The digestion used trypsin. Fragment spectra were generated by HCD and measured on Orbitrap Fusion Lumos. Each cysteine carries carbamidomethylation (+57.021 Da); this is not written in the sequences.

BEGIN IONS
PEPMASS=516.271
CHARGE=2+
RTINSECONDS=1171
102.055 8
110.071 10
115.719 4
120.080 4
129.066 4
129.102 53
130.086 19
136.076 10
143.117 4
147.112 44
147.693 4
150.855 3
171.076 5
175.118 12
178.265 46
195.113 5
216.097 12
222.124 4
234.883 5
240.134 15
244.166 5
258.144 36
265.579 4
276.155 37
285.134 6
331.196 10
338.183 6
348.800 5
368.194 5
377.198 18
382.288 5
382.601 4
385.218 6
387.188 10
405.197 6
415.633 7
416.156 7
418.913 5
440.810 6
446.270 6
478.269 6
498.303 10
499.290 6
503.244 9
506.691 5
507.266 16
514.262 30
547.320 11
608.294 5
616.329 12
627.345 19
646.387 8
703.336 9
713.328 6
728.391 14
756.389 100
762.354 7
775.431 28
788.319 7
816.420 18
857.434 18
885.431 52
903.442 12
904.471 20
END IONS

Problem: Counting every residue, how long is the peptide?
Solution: 8 residues in total.

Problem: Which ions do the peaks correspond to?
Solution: 147.112 is y1 +K, 276.155 is y2 +E, 405.197 is y3 +E, 903.442 is y7, 258.144 is b2 +KE, 499.290 is b4 +QL, 627.345 is b5 +Q, 756.389 is b6 +E, 885.431 is b7 +E, 129.102 is y1-H2O, 130.086 is y1-NH3, 387.188 is y3-H2O, 240.134 is b2-H2O, 368.194 is b3-H2O, 728.391 is a6, 857.434 is a7, 507.266 is precursor-H2O²⁺, 102.055 is immonium E

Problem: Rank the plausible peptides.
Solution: KEQLQEEK
Confidence in the match: 95%
Other candidates: LRDEIEEK - 5%